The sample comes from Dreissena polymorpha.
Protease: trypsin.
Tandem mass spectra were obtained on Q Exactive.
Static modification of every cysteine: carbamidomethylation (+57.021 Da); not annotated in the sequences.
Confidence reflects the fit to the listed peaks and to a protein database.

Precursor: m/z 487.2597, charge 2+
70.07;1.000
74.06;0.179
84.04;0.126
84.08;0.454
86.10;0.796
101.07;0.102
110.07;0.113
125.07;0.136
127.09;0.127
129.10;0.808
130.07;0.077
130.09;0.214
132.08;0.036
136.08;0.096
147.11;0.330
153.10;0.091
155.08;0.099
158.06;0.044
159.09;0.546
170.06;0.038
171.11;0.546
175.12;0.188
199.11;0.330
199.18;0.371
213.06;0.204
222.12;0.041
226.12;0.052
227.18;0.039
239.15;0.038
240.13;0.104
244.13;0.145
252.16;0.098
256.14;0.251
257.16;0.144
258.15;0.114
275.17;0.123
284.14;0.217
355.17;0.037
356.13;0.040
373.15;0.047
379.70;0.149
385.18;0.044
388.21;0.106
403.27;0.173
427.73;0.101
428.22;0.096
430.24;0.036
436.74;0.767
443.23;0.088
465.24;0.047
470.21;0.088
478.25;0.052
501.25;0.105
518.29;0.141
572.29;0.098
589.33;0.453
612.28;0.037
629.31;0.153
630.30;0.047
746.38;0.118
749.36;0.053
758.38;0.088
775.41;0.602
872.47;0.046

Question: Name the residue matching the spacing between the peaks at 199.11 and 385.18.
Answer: The residue matching the gap of 186.07 is tryptophan (W), residue mass 186.08.

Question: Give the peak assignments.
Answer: y1 147.11, y2 275.17, y3 403.27, y4 518.29, y5 589.33, y6 775.41, y6++ 388.21, y7 872.47, y7++ 436.74, b2 199.11, b3 385.18, y1-H2O 129.10, y1-NH3 130.09, y2-H2O 257.16, y2-NH3 258.15, y6-NH3 758.38, y6-NH3++ 379.70, y7-H2O++ 427.73, y7-NH3++ 428.22, a1 74.06, a2 171.11, p-H2O++ 478.25, int. DK 244.13, int. PW-CO 256.14, int. PW 284.14, int. WAD 373.15, int. ADKQ 443.23, int. PWAD 470.21, imm. P 70.07, imm. Q-NH3 84.04, imm. K-NH3 84.08, imm. Q 101.07, imm. W 159.09

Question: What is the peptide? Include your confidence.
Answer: TPWADKQK
Match confidence: near certain
Alternative assignments: none found

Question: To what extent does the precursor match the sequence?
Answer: The mass error is +2.0 ppm, as the calculated m/z is 487.2587.